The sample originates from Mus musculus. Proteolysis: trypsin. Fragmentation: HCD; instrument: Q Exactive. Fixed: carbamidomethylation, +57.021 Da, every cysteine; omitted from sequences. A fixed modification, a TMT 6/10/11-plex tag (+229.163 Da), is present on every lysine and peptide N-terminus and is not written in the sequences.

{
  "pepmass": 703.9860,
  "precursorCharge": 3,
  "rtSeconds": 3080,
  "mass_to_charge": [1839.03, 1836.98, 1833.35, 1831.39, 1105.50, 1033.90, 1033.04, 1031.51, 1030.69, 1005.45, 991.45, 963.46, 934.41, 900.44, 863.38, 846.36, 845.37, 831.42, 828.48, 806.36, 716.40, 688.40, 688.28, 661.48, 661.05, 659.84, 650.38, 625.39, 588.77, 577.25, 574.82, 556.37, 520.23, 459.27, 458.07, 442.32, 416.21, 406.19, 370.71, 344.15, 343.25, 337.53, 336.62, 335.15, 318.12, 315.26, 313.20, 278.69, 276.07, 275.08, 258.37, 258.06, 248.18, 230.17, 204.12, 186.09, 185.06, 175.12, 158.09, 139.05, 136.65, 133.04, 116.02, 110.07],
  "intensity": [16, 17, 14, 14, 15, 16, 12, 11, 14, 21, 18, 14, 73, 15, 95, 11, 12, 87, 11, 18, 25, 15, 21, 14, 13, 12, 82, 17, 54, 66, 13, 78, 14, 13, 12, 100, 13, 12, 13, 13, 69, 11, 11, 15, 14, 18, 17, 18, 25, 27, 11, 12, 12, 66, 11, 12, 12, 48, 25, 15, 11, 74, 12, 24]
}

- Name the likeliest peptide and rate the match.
  IVNCDCNAAGTQGNACR (99%)

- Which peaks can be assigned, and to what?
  {"immonium C(cam)": 133.04, "y1-NH3": 158.09, "y1": 175.12, "NA internal": 186.09, "whole tag": 230.17, "NC internal": 275.08, "CD internal": 276.07, "a1": 315.26, "y2-NH3": 318.12, "y2": 335.15, "b1": 343.25, "GTQG internal": 344.15, "y3": 406.19, "b2": 442.32, "y4": 520.23, "b3": 556.37, "y5": 577.25, "y6-NH3": 688.28, "a4": 688.40, "b4": 716.40, "y7": 806.36, "b5": 831.42, "y8-H2O": 845.37, "y8-NH3": 846.36, "y8": 863.38, "y9": 934.41, "a6": 963.46, "b6": 991.45, "y10": 1005.45, "b7": 1105.50}

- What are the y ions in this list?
  y1, y2, y3, y4, y5, y7, y8, y9 and y10.

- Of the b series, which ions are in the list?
  b1, b2, b3, b4, b5, b6 and b7.